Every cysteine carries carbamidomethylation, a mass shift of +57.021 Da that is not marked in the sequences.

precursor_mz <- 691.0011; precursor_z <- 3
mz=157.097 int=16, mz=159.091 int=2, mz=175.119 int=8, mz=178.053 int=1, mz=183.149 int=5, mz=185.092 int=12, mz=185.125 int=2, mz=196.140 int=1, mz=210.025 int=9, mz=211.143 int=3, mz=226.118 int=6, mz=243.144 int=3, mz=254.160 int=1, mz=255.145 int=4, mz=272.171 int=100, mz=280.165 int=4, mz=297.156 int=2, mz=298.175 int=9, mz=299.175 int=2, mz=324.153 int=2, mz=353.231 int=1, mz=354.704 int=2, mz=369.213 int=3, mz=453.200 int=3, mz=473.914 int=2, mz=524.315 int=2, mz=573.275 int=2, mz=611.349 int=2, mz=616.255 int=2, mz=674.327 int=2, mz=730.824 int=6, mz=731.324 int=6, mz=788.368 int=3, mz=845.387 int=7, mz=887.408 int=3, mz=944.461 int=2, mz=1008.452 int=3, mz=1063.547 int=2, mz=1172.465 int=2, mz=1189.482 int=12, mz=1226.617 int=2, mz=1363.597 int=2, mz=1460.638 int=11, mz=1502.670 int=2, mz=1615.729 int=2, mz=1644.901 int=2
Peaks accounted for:
157.097  a2
159.091  Imm-W
175.119  y1
183.149  internal PL-CO
185.092  b2
211.143  internal PL
243.144  internal NK
254.160  y2-H2O
255.145  y2-NH3
272.171  y2
280.165  b3-H2O
298.175  b3
324.153  internal PPE
354.704  b7++
369.213  b4
453.200  internal PPEE
524.315  internal PLANK
573.275  y4
611.349  b6
674.327  y5
730.824  y12++
731.324  y12++ isotope
788.368  y6
845.387  y7
887.408  y15++
1008.452  y8
1063.547  b10
1226.617  b11
1363.597  y11
1460.638  y12
Rank 1: SPLANKPPEEYGNTWDPR [confident]
Calculated mass: 2069.9807 Da | Backbone bonds with an ion: 12 of 17 | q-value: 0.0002 | Residues whose order the peaks leave open: S1-P2, N5-K6, P8-E10, W15-D16

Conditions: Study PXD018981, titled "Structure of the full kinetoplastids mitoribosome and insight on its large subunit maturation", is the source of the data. Species in the dataset: Leishmania tarentolae and Trypanosoma cruzi cruzi. The peptides come from proteins digested with trypsin. Spectrometer: Q Exactive.